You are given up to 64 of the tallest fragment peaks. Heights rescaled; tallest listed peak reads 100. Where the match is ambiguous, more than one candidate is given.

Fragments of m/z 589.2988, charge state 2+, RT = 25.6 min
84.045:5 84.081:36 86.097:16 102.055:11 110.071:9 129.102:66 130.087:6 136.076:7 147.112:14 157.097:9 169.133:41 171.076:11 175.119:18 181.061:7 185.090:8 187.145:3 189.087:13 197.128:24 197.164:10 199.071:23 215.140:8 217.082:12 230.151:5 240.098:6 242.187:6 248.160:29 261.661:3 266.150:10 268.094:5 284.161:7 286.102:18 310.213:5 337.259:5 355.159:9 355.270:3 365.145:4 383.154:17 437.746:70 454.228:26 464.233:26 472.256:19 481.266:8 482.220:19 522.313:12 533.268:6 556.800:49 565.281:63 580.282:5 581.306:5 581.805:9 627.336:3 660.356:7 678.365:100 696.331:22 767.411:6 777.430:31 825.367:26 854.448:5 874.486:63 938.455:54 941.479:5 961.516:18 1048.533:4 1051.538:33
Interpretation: ESSPVLTSETK
Chance of being right: 0.99
Mods: none
Formula: C49H84N12O21
Monoisotopic mass: 1176.5874 Da
Precursor error: -3.7 ppm
Matched intensity: 69%
Bond coverage: 8 of 10
Measured neutral mass: 1176.583 Da
Order not shown by the fragments: E1-S2, S8-E9
Assignments: 84.045 -> imm. E-H2O, 84.081 -> imm. K-NH3, 86.097 -> imm. L/I, 102.055 -> a1, 129.102 -> y1-H2O, 130.087 -> y1-NH3, 147.112 -> y1, 157.097 -> internal SP-CO, 169.133 -> internal PV-CO, 185.090 -> internal SP, 187.145 -> internal LT-CO, 189.087 -> a2, 197.128 -> internal PV, 199.071 -> b2-H2O, 215.140 -> internal LT, 217.082 -> b2, 230.151 -> y2-H2O, 248.160 -> y2, 266.150 -> internal SPV-H2O, 284.161 -> internal SPV, 286.102 -> b3-H2O, 310.213 -> internal PVL, 383.154 -> b4-H2O, 437.746 -> y8^2, 464.233 -> y4, 472.256 -> y9-H2O^2, 481.266 -> y9^2, 482.220 -> b5-H2O, 565.281 -> y5, 627.336 -> internal PVLTSE, 660.356 -> y6-H2O, 678.365 -> y6, 777.430 -> y7, 874.486 -> y8, 961.516 -> y9

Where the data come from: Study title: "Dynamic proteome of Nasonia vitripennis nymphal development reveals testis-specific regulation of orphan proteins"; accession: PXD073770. Sample: Nasonia vitripennis. Digest: trypsin. Instrument = Q Exactive HF.